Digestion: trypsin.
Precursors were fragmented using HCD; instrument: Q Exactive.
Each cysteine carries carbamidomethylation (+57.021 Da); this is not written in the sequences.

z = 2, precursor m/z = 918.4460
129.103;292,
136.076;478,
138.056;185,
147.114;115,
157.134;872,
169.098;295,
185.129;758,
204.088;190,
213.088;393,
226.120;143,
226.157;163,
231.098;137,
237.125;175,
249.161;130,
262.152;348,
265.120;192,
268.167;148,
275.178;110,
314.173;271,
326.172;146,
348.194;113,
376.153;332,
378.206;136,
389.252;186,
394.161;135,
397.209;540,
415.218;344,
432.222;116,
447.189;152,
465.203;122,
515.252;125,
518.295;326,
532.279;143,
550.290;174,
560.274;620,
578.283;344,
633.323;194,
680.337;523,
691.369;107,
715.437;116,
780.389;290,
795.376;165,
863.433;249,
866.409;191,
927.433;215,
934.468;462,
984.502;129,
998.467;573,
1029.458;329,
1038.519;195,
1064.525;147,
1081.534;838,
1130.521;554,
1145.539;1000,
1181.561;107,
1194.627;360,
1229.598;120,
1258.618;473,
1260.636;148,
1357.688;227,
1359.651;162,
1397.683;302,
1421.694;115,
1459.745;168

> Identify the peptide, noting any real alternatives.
{"AIETYIFAM(ox)FDENKK": "99%"}

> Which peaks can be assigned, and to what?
{"y1-H2O": 129.103, "Imm-Y": 136.076, "y1": 147.114, "a2": 157.134, "b2": 185.129, "internal ET-H2O": 213.088, "internal ET": 231.098, "internal TY-CO": 237.125, "internal TY": 265.120, "b3": 314.173, "internal ETY-H2O": 376.153, "internal TYI": 378.206, "y3": 389.252, "internal ETY": 394.161, "b4-H2O": 397.209, "b4": 415.218, "y4": 518.295, "a5": 550.290, "b5-H2O": 560.274, "b5": 578.283, "y5": 633.323, "b6": 691.369, "y6": 780.389, "y7-CH4SO": 863.433, "y7": 927.433, "y8-CH4SO": 934.468, "y8": 998.467, "y9-CH4SO": 1081.534, "y9": 1145.539, "y10-CH4SO": 1194.627, "y10": 1258.618, "y11-CH4SO": 1357.688, "y11": 1421.694}